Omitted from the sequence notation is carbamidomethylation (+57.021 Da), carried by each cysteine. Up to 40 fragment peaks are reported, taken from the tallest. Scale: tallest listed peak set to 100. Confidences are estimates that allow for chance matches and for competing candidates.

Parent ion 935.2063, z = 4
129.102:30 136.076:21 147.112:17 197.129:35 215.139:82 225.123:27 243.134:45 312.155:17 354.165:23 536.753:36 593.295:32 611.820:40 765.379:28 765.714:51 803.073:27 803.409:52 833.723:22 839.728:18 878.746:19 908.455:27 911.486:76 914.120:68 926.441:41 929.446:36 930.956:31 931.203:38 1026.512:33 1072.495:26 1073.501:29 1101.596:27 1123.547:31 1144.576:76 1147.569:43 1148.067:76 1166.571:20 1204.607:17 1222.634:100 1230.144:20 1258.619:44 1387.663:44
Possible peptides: {"ELESDAEK[+114.0429]SLDLPGPHADMTHKPVDPYEVYLK": "possible, 55%"}
Measured neutral mass: 3736.796 Da
Marked peaks:
129.10: y1-H2O+
136.08: Imm-Y
147.11: y1+
215.14: a2+
225.12: b2-H2O+
243.13: b2+
312.16: internal PVD
354.17: b3-H2O+
611.82: y10++
765.38: y20+++
765.71: y20+++ 13C
803.07: y21+++
803.41: y21+++ 13C
911.49: y7+
930.96: precursor-NH3++++
931.20: precursor-NH3++++ 13C
1026.51: y8+
1147.57: y20++
1148.07: y20++ 13C
1222.63: y10+

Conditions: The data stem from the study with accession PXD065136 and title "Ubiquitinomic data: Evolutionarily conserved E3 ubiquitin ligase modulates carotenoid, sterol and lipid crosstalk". The biological material was derived from Phaffia rhodozyma. The sample: strain: CBS 6938; genotype: wild type; material: cells; time: 12 h culture; extract: K-ε-GG ubiquitin remnant peptide enrichment. The digestion used trypsin. Spectra from Q Exactive HF-X, fragmentation method HCD.